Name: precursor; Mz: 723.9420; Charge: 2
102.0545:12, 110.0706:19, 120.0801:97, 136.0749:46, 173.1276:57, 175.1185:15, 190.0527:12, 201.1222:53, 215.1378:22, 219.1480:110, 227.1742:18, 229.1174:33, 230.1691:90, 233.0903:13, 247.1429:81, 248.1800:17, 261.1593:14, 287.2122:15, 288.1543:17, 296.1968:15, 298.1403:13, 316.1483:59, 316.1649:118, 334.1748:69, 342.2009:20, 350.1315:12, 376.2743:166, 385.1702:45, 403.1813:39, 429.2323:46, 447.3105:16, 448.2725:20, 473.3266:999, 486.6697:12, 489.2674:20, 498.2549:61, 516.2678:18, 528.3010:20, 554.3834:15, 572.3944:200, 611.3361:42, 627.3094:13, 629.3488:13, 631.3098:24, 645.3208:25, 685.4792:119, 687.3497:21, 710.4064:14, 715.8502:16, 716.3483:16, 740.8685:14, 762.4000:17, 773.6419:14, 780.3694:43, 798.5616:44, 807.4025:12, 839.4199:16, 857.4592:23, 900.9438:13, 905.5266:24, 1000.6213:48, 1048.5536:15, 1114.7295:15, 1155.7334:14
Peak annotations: 120.0801 = imm. F, 173.1276 = int. SI-CO, 201.1222 = int. SI, 219.1480 = a2, 227.1742 = int. LL, 229.1174 = int. DL, 230.1691 = intact tag, 247.1429 = b2, 288.1543 = int. SIS, 298.1403 = int. ISD-H2O, 316.1483 = int. ISD, 316.1649 = b3-H2O, 334.1748 = b3, 342.2009 = int. DLL, 376.2743 = y1, 403.1813 = int. SISD, 429.2323 = int. ISDL, 473.3266 = y2, 554.3834 = y3-H2O, 572.3944 = y3, 631.3098 = b6-H2O, 685.4792 = y4, 762.4000 = b7, 798.5616 = y5, 1000.6213 = y7
Sequences that fit:
1. FVSISDLLVPK[+229.1629], confident, 99%
Modified residues: a TMT 6/10/11-plex tag on K11
Theoretical neutral mass: 1445.8697 Da
Species: Felis catus
Measured neutral mass: 1445.869 Da

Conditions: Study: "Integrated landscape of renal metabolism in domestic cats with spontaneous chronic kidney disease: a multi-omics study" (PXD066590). Sample origin: Felis catus. The sample: material: kidney cortex. Digest: trypsin. MS instrument: Orbitrap Fusion Lumos.